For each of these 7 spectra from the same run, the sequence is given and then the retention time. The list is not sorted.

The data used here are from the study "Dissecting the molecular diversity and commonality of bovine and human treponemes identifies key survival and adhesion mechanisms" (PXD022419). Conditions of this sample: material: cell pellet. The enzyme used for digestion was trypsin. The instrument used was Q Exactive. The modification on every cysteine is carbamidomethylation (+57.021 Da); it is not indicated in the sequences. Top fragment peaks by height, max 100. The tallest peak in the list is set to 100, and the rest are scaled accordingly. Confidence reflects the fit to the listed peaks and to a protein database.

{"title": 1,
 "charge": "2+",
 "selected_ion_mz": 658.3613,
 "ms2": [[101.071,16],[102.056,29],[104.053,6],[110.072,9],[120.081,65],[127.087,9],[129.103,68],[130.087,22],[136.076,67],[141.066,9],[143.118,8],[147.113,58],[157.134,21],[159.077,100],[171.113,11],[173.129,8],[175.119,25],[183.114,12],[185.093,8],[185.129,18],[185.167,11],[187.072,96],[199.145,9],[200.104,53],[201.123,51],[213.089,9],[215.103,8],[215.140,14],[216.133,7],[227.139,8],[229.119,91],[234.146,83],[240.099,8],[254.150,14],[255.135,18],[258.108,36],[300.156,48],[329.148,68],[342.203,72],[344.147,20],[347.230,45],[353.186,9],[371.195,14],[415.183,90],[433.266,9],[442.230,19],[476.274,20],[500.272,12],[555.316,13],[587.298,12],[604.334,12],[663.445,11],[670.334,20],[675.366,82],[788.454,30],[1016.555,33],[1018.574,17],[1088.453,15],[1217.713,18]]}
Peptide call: DAIDLLAQEISK, confident
Peak annotations:
101.071: imm Q
102.056: imm E
129.103: y1-H2O
130.087: y1-NH3
147.113: y1
157.134: AI-CO internal
159.077: a2
173.129: IS-CO internal
183.114: IS-H2O internal
185.129: AI internal
187.072: b2
200.104: AQ internal
201.123: IS internal
216.133: y2-H2O
229.119: ID internal
234.146: y2
240.099: QE-H2O internal
258.108: QE internal
300.156: b3
329.148: AQE internal
342.203: IDL internal
347.230: y3
371.195: QEI internal
415.183: b4
442.230: LAQE internal
476.274: y4
500.272: y9-NH3++
604.334: y5
675.366: y6
788.454: y7
Retention time: 70.1 min

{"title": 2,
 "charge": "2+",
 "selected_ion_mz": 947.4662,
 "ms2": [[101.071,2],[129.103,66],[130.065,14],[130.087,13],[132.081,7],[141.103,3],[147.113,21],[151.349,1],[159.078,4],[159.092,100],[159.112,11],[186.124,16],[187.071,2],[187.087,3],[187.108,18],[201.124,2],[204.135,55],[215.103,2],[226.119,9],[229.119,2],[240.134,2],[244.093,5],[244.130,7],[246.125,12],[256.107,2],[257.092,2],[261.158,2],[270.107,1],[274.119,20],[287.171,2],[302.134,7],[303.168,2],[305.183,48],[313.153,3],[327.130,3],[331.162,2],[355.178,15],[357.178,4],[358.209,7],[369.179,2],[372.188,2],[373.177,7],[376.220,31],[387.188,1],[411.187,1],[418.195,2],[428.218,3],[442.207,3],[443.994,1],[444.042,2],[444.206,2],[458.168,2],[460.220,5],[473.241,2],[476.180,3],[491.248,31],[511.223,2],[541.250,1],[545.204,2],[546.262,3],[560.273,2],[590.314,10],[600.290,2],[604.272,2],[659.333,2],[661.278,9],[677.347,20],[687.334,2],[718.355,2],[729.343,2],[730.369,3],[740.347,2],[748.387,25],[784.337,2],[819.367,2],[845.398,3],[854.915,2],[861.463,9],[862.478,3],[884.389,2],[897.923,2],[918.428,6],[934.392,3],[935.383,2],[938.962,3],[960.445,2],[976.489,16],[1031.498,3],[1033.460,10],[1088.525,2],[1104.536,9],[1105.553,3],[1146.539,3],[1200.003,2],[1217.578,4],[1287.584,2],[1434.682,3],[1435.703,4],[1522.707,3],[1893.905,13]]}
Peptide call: VSWSSDKQDIASVDATGK, confident
Peak annotations:
101.071: imm Q
129.103: y1-H2O
130.087: y1-NH3
147.113: y1
159.078: AS internal
159.092: imm W
159.112: a2
186.124: y2-H2O
187.071: DA internal
187.108: b2
201.124: DI-CO internal
204.135: y2
215.103: VD internal
229.119: DI internal
244.093: QD internal
244.130: DK internal
246.125: SW-CO internal
256.107: SW-H2O internal
274.119: SW internal
287.171: y3-H2O
302.134: SVD internal
305.183: y3
313.153: SDK-H2O internal
331.162: SDK internal
355.178: b3-H2O
357.178: QDI internal
358.209: y4-H2O
372.188: DKQ internal
376.220: y4
387.188: DIAS internal
418.195: SSDK internal
428.218: QDIA internal
442.207: b4-H2O
460.220: b4
473.241: y5-H2O
476.180: WSSD internal
491.248: y5
590.314: y6
600.290: b11-H2O++
659.333: y7-H2O
677.347: y7
730.369: y8-H2O
748.387: y8
845.398: y16-H2O++
861.463: y9
897.923: y17++
918.428: b8
938.962: precursor-NH3++
976.489: y10
1033.460: b9
1104.536: y11
1146.539: b10
1217.578: b11
1287.584: b12-NH3
Retention time: 38.0 min

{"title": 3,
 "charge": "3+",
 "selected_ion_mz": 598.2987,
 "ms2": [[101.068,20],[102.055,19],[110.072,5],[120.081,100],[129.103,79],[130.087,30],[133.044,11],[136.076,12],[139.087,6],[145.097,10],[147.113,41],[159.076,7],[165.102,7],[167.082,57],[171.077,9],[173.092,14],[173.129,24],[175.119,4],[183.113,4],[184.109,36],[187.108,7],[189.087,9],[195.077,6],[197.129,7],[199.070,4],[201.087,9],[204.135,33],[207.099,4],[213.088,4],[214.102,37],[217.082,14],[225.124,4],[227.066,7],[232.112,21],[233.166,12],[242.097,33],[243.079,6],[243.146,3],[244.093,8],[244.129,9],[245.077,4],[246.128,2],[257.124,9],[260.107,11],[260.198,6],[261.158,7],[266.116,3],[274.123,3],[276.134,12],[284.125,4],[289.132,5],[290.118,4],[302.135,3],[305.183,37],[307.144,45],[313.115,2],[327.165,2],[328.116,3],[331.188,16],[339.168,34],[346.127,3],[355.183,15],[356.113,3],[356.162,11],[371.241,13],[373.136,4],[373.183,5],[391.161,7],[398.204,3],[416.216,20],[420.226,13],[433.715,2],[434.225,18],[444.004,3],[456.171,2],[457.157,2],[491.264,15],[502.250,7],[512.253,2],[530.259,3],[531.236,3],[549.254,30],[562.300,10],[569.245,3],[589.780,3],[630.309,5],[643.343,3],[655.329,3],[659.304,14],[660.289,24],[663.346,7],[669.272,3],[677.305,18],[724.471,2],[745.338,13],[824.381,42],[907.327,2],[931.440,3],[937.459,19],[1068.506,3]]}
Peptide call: TDGGKAELSAAETAALCK, confident
Peak annotations:
102.055: imm E
129.103: y1-H2O
130.087: y1-NH3
133.044: imm C(cam)
147.113: y1
189.087: a2
199.070: b2-H2O
217.082: b2
289.132: y2-H2O
290.118: y2-NH3
307.144: y2
313.115: b4-H2O
420.226: y3
491.264: y4
502.250: y10-H2O++
512.253: b6-H2O
530.259: b6
562.300: y5
659.304: b7
663.346: y6
Probable co-eluting peptide: QMLFQDETGK (2+, m/z 598.79): y2 204.135, b2 260.107, y3 305.183, y4 434.225, y5 549.254, y7 824.381, y8 937.459, y9 1068.506
Retention time: 39.7 min

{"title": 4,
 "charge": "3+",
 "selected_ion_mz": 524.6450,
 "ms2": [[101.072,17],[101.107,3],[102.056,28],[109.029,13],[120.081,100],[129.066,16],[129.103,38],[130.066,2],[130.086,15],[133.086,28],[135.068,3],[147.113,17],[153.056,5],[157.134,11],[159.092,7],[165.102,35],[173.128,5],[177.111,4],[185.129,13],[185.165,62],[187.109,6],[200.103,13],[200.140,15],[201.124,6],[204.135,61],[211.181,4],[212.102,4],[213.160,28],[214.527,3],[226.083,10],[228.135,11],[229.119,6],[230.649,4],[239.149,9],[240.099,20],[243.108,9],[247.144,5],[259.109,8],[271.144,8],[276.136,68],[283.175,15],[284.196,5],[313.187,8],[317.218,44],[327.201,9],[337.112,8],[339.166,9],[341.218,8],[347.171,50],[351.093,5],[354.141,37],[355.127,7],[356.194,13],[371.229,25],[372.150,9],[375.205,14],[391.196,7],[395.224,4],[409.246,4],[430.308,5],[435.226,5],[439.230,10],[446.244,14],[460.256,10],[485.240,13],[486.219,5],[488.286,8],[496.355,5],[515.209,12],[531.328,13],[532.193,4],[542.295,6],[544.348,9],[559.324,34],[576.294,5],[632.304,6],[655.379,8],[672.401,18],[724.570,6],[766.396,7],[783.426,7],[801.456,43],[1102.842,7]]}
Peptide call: LVFQALVEQNLLGK, confident
Peak annotations:
101.072: imm Q
101.107: imm K
102.056: imm E
120.081: imm F
129.103: y1-H2O
130.086: y1-NH3
147.113: y1
185.165: a2
187.109: y2-NH3
204.135: y2
213.160: b2
284.196: ALV internal
313.187: QAL internal
317.218: y3
341.218: NLL internal
347.171: FQA internal
354.141: EQN-H2O internal
356.194: QNL internal
372.150: EQN internal
375.205: VFQ internal
430.308: y4
446.244: VFQA internal
460.256: FQAL internal
485.240: EQNL internal
488.286: b4
531.328: a5
542.295: b5-NH3
544.348: y5
559.324: b5
655.379: b6-NH3
672.401: b6
783.426: y7-H2O
801.456: y7
Retention time: 71.0 min

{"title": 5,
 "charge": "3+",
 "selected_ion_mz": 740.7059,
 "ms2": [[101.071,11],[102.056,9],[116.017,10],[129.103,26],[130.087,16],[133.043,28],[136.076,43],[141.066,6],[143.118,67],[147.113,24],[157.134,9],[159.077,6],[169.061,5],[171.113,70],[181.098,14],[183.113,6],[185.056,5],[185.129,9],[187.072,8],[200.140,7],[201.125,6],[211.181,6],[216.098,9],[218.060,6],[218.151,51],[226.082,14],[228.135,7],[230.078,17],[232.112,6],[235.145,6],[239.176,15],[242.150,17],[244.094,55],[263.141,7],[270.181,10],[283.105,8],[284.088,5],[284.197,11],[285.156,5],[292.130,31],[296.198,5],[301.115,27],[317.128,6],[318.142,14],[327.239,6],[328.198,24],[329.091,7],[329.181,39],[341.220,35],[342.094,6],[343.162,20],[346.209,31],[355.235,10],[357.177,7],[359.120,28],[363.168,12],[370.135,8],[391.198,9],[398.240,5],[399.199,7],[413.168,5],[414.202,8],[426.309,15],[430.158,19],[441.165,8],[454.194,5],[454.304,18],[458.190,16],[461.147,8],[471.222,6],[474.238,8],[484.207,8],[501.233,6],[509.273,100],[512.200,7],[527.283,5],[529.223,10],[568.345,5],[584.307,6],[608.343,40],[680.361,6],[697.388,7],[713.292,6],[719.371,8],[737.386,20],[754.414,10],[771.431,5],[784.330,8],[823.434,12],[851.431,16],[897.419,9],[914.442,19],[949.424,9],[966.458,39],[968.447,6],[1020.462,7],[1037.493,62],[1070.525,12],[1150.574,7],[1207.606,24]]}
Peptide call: VALGINEGCVGLADNEVYQAK, confident
Peak annotations:
101.071: imm Q
102.056: imm E
129.103: y1-H2O
130.087: y1-NH3
133.043: imm C(cam)
136.076: imm Y
143.118: a2
147.113: y1
157.134: AL-CO internal
159.077: EG-CO internal
169.061: EG-H2O internal
171.113: b2
185.129: AL internal
187.072: EG internal
200.140: y2-H2O
201.125: y2-NH3
216.098: NE-CO internal
218.060: GC internal
218.151: y2
226.082: NE-H2O internal
228.135: IN internal
230.078: DN internal
235.145: VY-CO internal
242.150: ALG internal
244.094: NE internal
263.141: VY internal
270.181: VGL internal
283.105: NEG-H2O internal
284.197: b3
285.156: GIN internal
292.130: YQ internal
301.115: NEG internal
317.128: GCV internal
328.198: y3-H2O
329.181: y3-NH3
341.220: b4
343.162: NEV internal
346.209: y3
355.235: ALGI internal
357.177: INE internal
359.120: DNE internal
363.168: YQA internal
391.198: VYQ internal
398.240: LGIN internal
414.202: GINE internal
426.309: a5
430.158: ADNE internal
454.304: b5
458.190: DNEV internal
461.147: NEGC internal
509.273: y4
568.345: b6
608.343: y5
680.361: b7-NH3
697.388: b7
719.371: y6-H2O
737.386: y6
754.414: b8
851.431: y7
897.419: b9-NH3
914.442: b9
949.424: y8-NH3
966.458: y8
1020.462: y9-NH3
1037.493: y9
1070.525: b11
1150.574: y10
1207.606: y11
Retention time: 55.3 min

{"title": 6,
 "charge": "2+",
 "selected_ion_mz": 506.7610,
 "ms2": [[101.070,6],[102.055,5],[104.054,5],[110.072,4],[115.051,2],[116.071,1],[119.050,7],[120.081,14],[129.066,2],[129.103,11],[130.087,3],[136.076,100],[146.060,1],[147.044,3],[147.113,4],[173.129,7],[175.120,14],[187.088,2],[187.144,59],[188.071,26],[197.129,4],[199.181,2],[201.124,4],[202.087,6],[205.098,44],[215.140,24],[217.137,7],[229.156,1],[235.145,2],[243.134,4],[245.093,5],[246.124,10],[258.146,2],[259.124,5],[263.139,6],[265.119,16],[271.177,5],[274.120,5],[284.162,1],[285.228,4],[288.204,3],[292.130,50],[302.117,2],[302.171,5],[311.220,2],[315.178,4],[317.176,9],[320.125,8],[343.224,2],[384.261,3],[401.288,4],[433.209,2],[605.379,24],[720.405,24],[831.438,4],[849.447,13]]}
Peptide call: YEDGFLLR, confident
Peak annotations:
102.055: imm E
120.081: imm F
136.076: imm Y
175.120: y1
265.119: a2
271.177: y2-NH3
288.204: y2
320.125: DGF internal
384.261: y3-NH3
401.288: y3
433.209: DGFL internal
605.379: y5
720.405: y6
831.438: y7-H2O
849.447: y7
Retention time: 49.9 min

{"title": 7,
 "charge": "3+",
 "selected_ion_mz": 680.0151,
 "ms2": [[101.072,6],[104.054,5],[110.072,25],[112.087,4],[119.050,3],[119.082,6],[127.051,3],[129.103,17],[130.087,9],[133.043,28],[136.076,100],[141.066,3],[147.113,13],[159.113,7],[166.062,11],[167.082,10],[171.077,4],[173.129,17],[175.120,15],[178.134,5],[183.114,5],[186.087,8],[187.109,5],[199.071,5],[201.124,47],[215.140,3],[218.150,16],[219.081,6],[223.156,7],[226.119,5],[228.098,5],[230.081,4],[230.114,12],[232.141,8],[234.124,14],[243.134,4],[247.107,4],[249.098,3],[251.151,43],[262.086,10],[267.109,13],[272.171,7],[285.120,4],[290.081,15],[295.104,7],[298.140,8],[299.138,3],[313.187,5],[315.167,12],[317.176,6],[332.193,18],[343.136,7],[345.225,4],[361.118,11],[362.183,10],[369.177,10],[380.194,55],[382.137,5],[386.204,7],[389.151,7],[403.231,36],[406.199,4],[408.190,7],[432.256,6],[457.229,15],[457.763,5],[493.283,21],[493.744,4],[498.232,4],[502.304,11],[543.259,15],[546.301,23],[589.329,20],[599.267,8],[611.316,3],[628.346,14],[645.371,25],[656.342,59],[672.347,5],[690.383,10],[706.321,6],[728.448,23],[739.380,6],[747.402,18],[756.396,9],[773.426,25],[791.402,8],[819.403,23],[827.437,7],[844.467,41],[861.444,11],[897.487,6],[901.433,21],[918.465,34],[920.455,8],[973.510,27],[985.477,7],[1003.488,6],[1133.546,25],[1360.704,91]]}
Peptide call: LHELYYTTVGNGTSVANAK, confident
Peak annotations:
110.072: imm H
129.103: y1-H2O
130.087: y1-NH3
136.076: imm Y
147.113: y1
159.113: SV-CO internal
186.087: AN internal
187.109: SV internal
201.124: y2-NH3
215.140: EL-CO internal
218.150: y2
223.156: a2
243.134: EL internal
249.098: HE-H2O internal
251.151: b2
267.109: HE internal
315.167: y3-NH3
332.193: y3
362.183: b3-H2O
380.194: b3
386.204: y4-NH3
403.231: y4
406.199: ELY internal
493.283: b4
502.304: y5
543.259: HELY internal
589.329: y6
628.346: a5
656.342: b5
690.383: y7
747.402: y8
819.403: b6
861.444: y9
901.433: y10-NH3
918.465: y10
920.455: b7
1003.488: b8-H2O
Retention time: 39.3 min